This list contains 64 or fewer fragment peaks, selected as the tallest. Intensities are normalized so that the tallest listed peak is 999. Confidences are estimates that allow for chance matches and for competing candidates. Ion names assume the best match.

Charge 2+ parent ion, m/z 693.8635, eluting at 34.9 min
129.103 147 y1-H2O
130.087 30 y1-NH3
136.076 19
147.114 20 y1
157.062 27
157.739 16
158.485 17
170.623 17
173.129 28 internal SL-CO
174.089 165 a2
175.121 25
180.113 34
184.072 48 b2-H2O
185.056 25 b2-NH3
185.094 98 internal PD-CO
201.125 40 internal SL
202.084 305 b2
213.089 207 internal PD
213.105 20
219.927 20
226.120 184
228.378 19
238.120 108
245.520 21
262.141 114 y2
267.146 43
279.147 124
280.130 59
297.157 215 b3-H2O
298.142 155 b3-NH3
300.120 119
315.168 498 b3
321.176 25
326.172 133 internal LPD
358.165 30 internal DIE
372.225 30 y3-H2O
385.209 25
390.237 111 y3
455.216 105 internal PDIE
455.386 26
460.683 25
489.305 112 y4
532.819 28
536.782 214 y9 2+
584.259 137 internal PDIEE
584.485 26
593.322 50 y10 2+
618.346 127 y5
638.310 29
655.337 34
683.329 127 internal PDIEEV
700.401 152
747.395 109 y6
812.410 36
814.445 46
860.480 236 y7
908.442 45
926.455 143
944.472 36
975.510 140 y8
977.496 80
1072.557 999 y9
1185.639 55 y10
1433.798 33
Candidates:
1) NSLPDIEEVKDK (near certain)
Molecular formula: C59H99N15O23 | Calculated monoisotopic mass: 1385.7038 Da | Bonds covered: 10 of 11 | From protein: Interferon regulatory factor 2 (IRF2, P14316) | Species: Homo sapiens | Observed mass: 1385.712 Da | Order not shown by the fragments: N1-S2

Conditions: organism=Homo sapiens. Tandem mass spectra were obtained by HCD.